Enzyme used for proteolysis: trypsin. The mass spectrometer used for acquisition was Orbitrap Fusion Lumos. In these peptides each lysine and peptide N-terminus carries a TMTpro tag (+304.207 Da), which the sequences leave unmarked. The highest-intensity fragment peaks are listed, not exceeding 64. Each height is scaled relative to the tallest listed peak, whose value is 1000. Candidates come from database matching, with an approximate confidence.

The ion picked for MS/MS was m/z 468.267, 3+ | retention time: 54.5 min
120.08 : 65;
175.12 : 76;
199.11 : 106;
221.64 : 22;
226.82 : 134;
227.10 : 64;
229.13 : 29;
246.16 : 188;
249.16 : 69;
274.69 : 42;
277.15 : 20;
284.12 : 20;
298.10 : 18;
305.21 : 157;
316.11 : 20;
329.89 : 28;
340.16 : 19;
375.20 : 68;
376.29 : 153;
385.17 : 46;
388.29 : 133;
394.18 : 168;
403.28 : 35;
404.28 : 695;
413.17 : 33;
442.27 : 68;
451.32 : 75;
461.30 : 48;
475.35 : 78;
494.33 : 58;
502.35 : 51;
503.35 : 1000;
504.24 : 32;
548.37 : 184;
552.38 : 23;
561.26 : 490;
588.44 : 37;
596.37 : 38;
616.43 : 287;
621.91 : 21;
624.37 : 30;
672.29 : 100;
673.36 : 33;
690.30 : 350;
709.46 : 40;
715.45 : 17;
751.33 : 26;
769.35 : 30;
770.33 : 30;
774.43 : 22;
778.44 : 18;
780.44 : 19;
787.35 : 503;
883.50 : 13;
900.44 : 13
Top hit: VVLPEGEEAR
Certainty: 99%
Mods: only the fixed ones; Calculated mass: 1401.7788 Da; Share of listed intensity explained: 78%; Bonds covered: 9 of 9; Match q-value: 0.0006; Order taken from the database: none
Peaks accounted for: 175.12 [y1]; 246.16 [y2]; 375.20 [y3]; 504.24 [y4]; 561.26 [y5]; 690.30 [y6]; 787.35 [y7]; 394.18 [y7^2]; 900.44 [y8]; 404.28 [b1]; 503.35 [b2]; 616.43 [b3]; 229.13 [y2-NH3]; 672.29 [y6-H2O]; 769.35 [y7-H2O]; 770.33 [y7-NH3]; 385.17 [y7-H2O^2]; 376.29 [a1]; 475.35 [a2]; 588.44 [a3]; 199.11 [internal PE-CO]; 227.10 [internal PE]; 284.12 [internal PEG]; 298.10 [internal EGE-H2O]; 316.11 [internal EGE]; 413.17 [internal PEGE]; 305.21 [intact tag]